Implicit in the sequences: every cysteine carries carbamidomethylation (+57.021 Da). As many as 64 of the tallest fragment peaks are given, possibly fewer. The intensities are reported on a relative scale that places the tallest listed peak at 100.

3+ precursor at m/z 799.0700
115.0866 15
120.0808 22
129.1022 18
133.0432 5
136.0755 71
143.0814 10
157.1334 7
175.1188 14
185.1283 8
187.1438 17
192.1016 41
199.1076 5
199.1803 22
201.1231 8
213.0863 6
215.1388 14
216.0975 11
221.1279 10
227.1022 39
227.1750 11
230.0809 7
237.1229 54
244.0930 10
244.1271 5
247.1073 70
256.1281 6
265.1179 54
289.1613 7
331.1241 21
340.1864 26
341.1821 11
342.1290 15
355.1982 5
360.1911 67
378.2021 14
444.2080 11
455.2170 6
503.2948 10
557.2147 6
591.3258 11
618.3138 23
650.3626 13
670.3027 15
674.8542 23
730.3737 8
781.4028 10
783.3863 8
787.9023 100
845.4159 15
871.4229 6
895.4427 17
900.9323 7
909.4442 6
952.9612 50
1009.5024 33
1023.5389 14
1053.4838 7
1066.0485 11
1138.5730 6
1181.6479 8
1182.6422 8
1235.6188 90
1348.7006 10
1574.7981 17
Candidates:
1. YTILSQDPELPDKNMFTINR	0.99
Modifications: none | Intensity explained: 84% | Bond coverage: 16 of 19 | Protein match: Cadherin-1 (CDH1, P12830) | Residues: 302-321 | Organism: Homo sapiens
Identified fragments: 175.1188 y1, 289.1613 y2, 503.2948 y4, 650.3626 y5, 781.4028 y6, 895.4427 y7, 1023.5389 y8, 1138.5730 y9, 1235.6188 y10, 618.3138 y10^2, 1348.7006 y11, 674.8542 y11^2, 1574.7981 y13, 787.9023 y13^2, 845.4159 y14^2, 909.4442 y15^2, 952.9612 y16^2, 1009.5024 y17^2, 1066.0485 y18^2, 265.1179 b2, 378.2021 b3, 730.3737 y12-H2O^2, 900.9323 y15-NH3^2, 247.1073 b2-H2O, 360.1911 b3-H2O, 237.1229 a2, 187.1438 int. TI-CO, 199.1076 int. PE-CO, 199.1803 int. IL-CO, 201.1231 int. LS, 213.0863 int. DP, 215.1388 int. TI, 216.0975 int. SQ, 227.1022 int. PE, 227.1750 int. IL, 244.0930 int. QD, 244.1271 int. DK, 331.1241 int. SQD, 340.1864 int. PEL, 341.1821 int. PDK, 342.1290 int. DPE, 444.2080 int. LSQD, 120.0808 immonium F, 136.0755 immonium Y

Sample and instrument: The sample comes from Homo sapiens. Conditions of this sample: material: urine; clinical group: healthy; extract: protein fraction (ultrafiltration retentate, digested); fraction: fraction 6; method: LC-MS/MS, Q Exactive. Note that fragmentation was by HCD.